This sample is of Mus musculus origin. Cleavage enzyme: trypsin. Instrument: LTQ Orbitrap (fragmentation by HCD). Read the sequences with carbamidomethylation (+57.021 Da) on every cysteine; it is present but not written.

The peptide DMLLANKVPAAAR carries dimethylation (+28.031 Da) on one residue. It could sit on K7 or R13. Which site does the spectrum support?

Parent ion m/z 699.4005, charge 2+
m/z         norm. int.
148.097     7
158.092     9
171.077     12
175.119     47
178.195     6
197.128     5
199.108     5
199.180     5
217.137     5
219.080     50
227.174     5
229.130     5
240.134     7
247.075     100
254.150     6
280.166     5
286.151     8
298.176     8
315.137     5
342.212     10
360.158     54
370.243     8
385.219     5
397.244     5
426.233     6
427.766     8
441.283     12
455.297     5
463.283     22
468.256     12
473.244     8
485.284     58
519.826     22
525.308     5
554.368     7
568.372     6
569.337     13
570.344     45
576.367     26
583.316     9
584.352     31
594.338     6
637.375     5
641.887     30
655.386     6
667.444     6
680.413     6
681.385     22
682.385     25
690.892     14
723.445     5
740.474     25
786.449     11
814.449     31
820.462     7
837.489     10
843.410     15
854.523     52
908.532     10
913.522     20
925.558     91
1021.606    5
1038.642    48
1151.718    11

Site assignment: K7 (DMLLANK[+28.0313]VPAAAR). A fit to y1 at 175.119, y5 at 485.284 and b7 at 814.449 is obtained with K7 and not with R13.

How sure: strong, 90%
Peak annotations: 247.075 (b2), 925.558 (y9), 485.284 (y5), 360.158 (b3), 854.523 (y8), 219.080 (a2), 1038.642 (y10), 175.119 (y1), 814.449 (b7), 584.352 (y6), 641.887 (y12^2+), 576.367 (y11^2+), 740.474 (y7), 519.826 (y10^2+), 463.283 (y9^2+), 913.522 (b8), 690.892 (precursor-NH3^2+), 468.256 (y5-NH3), 441.283 (int(ANK[+28.0313]V)), 1151.718 (y11), 837.489 (y8-NH3), 342.212 (int(ANK[+28.0313])), 908.532 (y9-NH3), 158.092 (y1-NH3), 370.243 (int(NK[+28.0313]V)), 427.766 (y8^2+), 473.244 (b4), 240.134 (int(PAA)), 197.128 (int(VP)), 455.297 (int(LANK[+28.0313])), 229.130 (y2-NH3), 227.174 (int(LL)), 723.445 (y7-NH3), 199.180 (int(LL-CO))